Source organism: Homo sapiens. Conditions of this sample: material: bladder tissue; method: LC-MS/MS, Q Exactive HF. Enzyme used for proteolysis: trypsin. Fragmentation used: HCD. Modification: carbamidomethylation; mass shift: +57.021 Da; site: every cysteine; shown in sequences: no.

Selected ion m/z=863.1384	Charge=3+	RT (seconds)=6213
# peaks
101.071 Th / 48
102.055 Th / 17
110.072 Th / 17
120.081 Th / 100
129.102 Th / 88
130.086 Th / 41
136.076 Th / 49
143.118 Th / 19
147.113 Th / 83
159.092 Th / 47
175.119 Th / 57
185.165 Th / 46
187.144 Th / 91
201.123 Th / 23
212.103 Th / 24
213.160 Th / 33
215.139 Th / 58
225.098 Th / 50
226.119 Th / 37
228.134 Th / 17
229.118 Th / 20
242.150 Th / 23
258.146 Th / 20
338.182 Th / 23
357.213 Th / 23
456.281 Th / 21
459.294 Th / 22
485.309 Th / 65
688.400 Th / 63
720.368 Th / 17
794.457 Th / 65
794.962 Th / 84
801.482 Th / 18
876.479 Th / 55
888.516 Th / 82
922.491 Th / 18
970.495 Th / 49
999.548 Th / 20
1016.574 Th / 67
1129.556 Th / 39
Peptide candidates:
#1 TKEEVAGTLEAVQTIQSITQALQK picked at isotope +1, fairly confident
Elemental formula: C111H192N30O40
Calculated mass: 2585.3912 Da
Precursor neutral mass: 2586.393 Da (M+1 peak)
Assignments:
m/z 129.102: y1-H2O
m/z 147.113: y1
m/z 888.516: y8
m/z 1016.574: y9
m/z 688.400: y6
m/z 101.071: Q immonium
m/z 130.086: y1-NH3
m/z 459.294: y4
m/z 999.548: y9-NH3
m/z 258.146: y2-NH3
m/z 801.482: y7
m/z 228.134: int(VAG)
m/z 720.368: b14-H2O(2+)
m/z 102.055: E immonium